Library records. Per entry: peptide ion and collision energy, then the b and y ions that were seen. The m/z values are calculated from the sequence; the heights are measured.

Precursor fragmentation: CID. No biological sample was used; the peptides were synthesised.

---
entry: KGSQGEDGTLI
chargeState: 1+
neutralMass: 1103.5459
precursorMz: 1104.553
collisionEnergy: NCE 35
peak_mz: [346.234,401.214,403.255,458.236,518.282,587.278,647.325,702.305,704.346,759.327,832.405,860.374,919.437,973.458,976.458]
I: [2,18,3,20,6,158,8,999,20,75,45,284,74,898,115]
label: ["y3","b4","y4","b5","y5","b6","y6","b7","y7","b8","y8","b9","y9","b10","y10"]

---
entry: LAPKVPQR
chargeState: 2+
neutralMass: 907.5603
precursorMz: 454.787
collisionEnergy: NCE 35
peak_mz: [175.119,185.128,250.153,255.176,282.181,303.178,314.200,362.727,398.245,400.230,410.276,499.299,509.345,606.397,627.394,724.446,734.456,795.484]
I: [15,28,1,1,1,1,11,999,50,95,4,79,23,1,19,85,7,1]
label: ["y1","b2","y4^2","b5^2","b3","y2","y5^2","y6^2","y7^2","y3","b4","y4","b5","b6","y5","y6","b7","y7"]

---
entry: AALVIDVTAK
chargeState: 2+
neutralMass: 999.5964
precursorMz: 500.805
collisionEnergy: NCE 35
peak_mz: [143.081,147.113,218.150,256.166,319.198,323.692,355.234,373.226,418.266,429.768,465.287,468.318,533.293,583.345,646.377,682.413,745.445,783.461,854.498,858.529,929.567]
I: [12,8,34,288,65,2,486,5,38,563,20,168,249,31,999,65,475,59,21,238,2]
label: ["b2","y1","y2","b3","y3","y6^2","b4","y7^2","y4","y8^2","y9^2","b5","y5","b6","y6","b7","y7","b8","b9","y8","y9"]

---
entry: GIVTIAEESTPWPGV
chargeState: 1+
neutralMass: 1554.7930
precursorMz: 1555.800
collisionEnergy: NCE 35
peak_mz: [484.313,555.293,555.350,656.340,684.393,743.372,813.435,872.415,900.467,1001.457,1001.515,1072.495,1098.568,1185.579,1284.647,1286.626,1381.700,1385.695,1438.721]
I: [13,201,201,159,90,90,684,92,94,457,457,74,29,34,999,48,61,15,298]
label: ["b5","y5","b6","y6","b7","y7","b8","y8","b9","y9","b10","y10","b11","y11","b12","y12","b13","y13","b14"]

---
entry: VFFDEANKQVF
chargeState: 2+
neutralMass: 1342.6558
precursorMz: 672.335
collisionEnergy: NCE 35
peak_mz: [247.144,265.155,318.179,393.213,394.213,418.219,475.733,476.232,509.239,521.308,540.261,549.267,589.796,622.801,635.351,638.282,706.388,709.319,823.362,835.431,950.458,951.457,1079.516,1097.526,1178.584,1244.595]
I: [21,58,1,9,15,1,2,13,20,18,720,23,999,4,23,22,20,22,20,16,16,75,384,28,83,1]
label: ["b2","y2","y5^2","y3","b3","y7^2","y8^2","b8^2","b4","y4","b9^2","y9^2","b10^2","y10^2","y5","b5","y6","b6","b7","y7","y8","b8","b9","y9","b10","y10"]

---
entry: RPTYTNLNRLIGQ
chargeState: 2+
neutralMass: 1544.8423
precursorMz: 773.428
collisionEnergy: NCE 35
peak_mz: [254.161,317.182,355.209,367.185,407.251,423.727,430.266,464.272,518.272,586.367,596.328,615.341,619.320,671.883,695.378,700.394,700.410,733.363,813.494,846.447,927.537,960.490,1028.585,1116.591,1191.648,1229.675,1292.696,1342.759,1389.749,1399.781]
I: [131,31,22,58,4,42,28,18,77,132,10,161,103,202,53,999,999,392,135,275,135,253,175,22,180,5,225,3,748,15]
label: ["b2","y3","b3","b6^2","y7^2","b7^2","y4","y8^2","b4","y5","y10^2","b10^2","b5","b11^2","y12^2","b12^2","y6","b6","y7","b7","y8","b8","y9","b9","y10","b10","y11","b11","y12","b12"]

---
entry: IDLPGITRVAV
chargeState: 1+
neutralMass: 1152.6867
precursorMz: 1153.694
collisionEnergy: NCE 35
peak_mz: [444.293,496.277,545.341,609.361,658.425,715.446,812.499,866.509,925.583,965.578,1036.615,1040.610]
I: [1,2,1,1,1,15,23,11,999,5,11,3]
label: ["y4","b5","y5","b6","y6","y7","y8","b8","y9","b9","b10","y10"]

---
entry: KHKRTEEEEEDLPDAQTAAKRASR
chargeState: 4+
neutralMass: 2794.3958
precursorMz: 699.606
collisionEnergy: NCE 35
peak_mz: [230.145,245.148,262.151,266.161,275.682,303.835,309.196,326.206,330.193,333.188,346.849,380.233,389.863,392.214,394.256,424.565,430.757,432.877,455.249,462.260,471.220,489.289,494.786,500.602,519.770,530.305,541.265,543.617,550.357,579.608,584.291,586.631,587.818,603.287,617.384,629.645,636.344,648.813,651.405,672.659,679.656,692.886,706.326,715.673,727.014,749.356,750.400,759.458,762.868,780.448,811.394,814.921,821.746,844.088,868.908,874.435,879.442,889.774,904.427,909.490,943.964,968.456,988.565,1008.485,1038.533,1054.498,1059.602,1073.006,1090.017,1123.530,1154.064,1167.575,1174.629,1265.628,1267.633,1296.618,1411.645,1524.729]
I: [1,4,2,16,2,1,3,6,2,7,1,4,1,6,5,100,12,3,18,9,5,13,15,10,23,357,8,9,7,17,54,9,52,8,13,10,999,63,26,21,24,63,58,5,6,53,281,4,444,7,12,192,5,441,130,3,108,671,14,11,70,1,3,30,9,23,3,5,5,15,1,4,1,2,1,1,3,8]
label: ["y6^3","y4^2","y2","b2","b4^2","b7^3","y5^2","b5^2","y9^3","y3","b8^3","y7^2","b9^3","y11^3","b3","y12^3","y8^2","b10^3","b7^2","y13^3","b11^3","y4","y9^2","y14^3","b8^2","y10^2","b13^3","y15^3","b4","b14^3","b9^2","y16^3","y11^2","b15^3","y5","y17^3","y12^2","b10^2","b5","y18^3","b17^3","y13^2","b11^2","y19^3","b19^3","y20^3","y14^2","y7","b12^2","b6","b13^2","y15^2","b21^3","y22^3","b14^2","b23^3","y16^2","y23^3","b15^2","b7","y17^2","b16^2","y9","y18^2","b8","b18^2","y10","y19^2","b19^2","y20^2","b20^2","b9","y11","y22^2","b22^2","b10","b11","b12"]

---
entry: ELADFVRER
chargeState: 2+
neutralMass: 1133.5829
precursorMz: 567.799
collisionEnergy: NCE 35
peak_mz: [175.119,243.134,280.169,304.162,314.171,353.703,411.217,416.222,429.198,446.735,460.263,480.743,503.277,576.266,675.335,706.399,821.426,831.436,892.464,960.479]
I: [74,14,8,35,4,999,137,6,17,70,19,3,411,6,3,52,18,30,13,133]
label: ["y1","b2","y4^2","y2","b3","y5^2","y6^2","b7^2","b4","y7^2","y3","b8^2","y8^2","b5","b6","y5","y6","b7","y7","b8"]

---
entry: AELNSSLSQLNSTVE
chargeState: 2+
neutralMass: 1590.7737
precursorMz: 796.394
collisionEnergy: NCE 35
peak_mz: [247.129,314.171,348.177,428.214,435.209,515.246,549.251,602.278,662.336,715.362,790.394,802.394,877.426,930.453,990.510,1043.537,1077.542,1157.580,1164.574,1244.612,1278.617,1345.659,1391.701,1444.728]
I: [57,37,34,62,102,112,229,81,379,627,1,26,999,330,123,362,125,217,98,75,78,161,3,50]
label: ["y2","b3","y3","b4","y4","b5","y5","b6","y6","b7","y7","b8","y8","b9","y9","b10","y10","b11","y11","b12","y12","b13","y13","b14"]

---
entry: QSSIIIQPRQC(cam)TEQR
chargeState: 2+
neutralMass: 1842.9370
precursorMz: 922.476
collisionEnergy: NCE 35
peak_mz: [303.130,303.178,416.214,432.220,489.233,512.301,529.298,533.268,537.759,576.330,601.788,642.382,658.330,693.298,714.872,770.441,771.391,771.414,814.930,821.357,835.420,858.446,867.493,1023.595,1074.511,1151.653,1202.569,1311.684,1315.654,1412.731,1428.738,1541.774,1541.822,1628.854,1669.833]
I: [488,488,71,59,23,203,57,58,44,26,57,38,72,82,80,31,186,186,311,163,128,699,49,85,197,43,68,46,44,92,14,999,999,9,305]
label: ["b3","y2","b4","y3","y7^2","b9^2","b5","y4","y8^2","b10^2","y9^2","b6","y10^2","y5","y11^2","b7","b13^2","y12^2","y13^2","y6","b14^2","y14^2","b8","b9","y8","b10","y9","b11","y10","b12","y11","b13","y12","y13","b14"]

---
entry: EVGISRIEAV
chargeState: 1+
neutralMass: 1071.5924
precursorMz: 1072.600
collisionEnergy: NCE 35
peak_mz: [318.166,399.224,431.250,486.256,587.351,642.357,674.383,755.441,787.467,844.489,884.484,943.557,955.521]
I: [1,10,5,8,35,266,45,144,24,128,840,999,451]
label: ["y3","b4","y4","b5","y5","b6","y6","b7","y7","y8","b8","y9","b9"]

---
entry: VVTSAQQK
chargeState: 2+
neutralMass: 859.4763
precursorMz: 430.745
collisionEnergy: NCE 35
peak_mz: [147.113,199.144,275.171,300.192,381.211,387.224,403.230,458.261,474.267,561.299,586.320,662.347,714.378,761.415]
I: [104,127,280,48,999,71,212,10,15,14,997,137,182,138]
label: ["y1","b2","y2","b3","y7^2","b4","y3","b5","y4","y5","b6","y6","b7","y7"]

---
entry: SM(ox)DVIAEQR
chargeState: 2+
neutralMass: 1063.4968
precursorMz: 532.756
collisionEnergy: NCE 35
peak_mz: [175.119,235.075,252.132,303.178,308.674,350.102,358.208,432.220,449.170,489.240,503.257,562.254,616.341,633.291,715.410,762.334,830.437,890.392]
I: [31,132,3,152,1,190,2,261,516,37,685,269,999,95,182,89,660,42]
label: ["y1","b2","y4^2","y2","y5^2","b3","y6^2","y3","b4","y8^2","y4","b5","y5","b6","y6","b7","y7","b8"]